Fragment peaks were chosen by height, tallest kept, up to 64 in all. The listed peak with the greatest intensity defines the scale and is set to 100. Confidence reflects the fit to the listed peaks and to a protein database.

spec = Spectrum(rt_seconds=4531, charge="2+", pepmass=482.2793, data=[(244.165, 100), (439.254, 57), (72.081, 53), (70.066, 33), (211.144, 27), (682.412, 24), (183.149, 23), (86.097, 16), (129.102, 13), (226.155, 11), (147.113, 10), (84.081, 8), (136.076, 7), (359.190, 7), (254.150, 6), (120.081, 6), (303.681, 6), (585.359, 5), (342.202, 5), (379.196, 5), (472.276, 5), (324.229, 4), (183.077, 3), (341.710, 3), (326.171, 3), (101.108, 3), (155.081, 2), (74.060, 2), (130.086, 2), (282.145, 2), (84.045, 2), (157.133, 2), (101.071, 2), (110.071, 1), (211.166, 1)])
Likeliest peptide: (-17.03)-QAVPLIDPK
Certainty: 0.99
Elemental formula: C45H74N10O13; Mass error: +0.4 ppm; Share of listed intensity explained: 94%; Bond coverage: 7 of 8; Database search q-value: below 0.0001; Species: Streptococcus mutans
Assigned peaks: {"imm. P": 70.066, "imm. V": 72.081, "a1": 84.045, "imm. K-NH3": 84.081, "imm. L/I": 86.097, "imm. Q": 101.071, "imm. K": 101.108, "y1-H2O": 129.102, "y1-NH3": 130.086, "y1": 147.113, "a2": 155.081, "b2": 183.077, "internal PL-CO": 183.149, "internal PL": 211.144, "y2-H2O": 226.155, "y2": 244.165, "a3": 254.150, "b3": 282.145, "internal PLI": 324.229, "internal IDP": 326.171, "y6(2+)": 341.710, "internal LID": 342.202, "y3": 359.190, "b4": 379.196, "internal PLID": 439.254, "y4": 472.276, "y5": 585.359, "y6": 682.412}

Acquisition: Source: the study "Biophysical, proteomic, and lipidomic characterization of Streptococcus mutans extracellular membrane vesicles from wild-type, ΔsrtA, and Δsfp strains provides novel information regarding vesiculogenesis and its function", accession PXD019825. In terms of species, the sample is from Streptococcus mutans serotype C. Sample details: material: cytoplasmic membrane; medium: Terleckyj defined medium; genotype: wild type. The digestion used trypsin. Spectra were acquired on Q Exactive HF.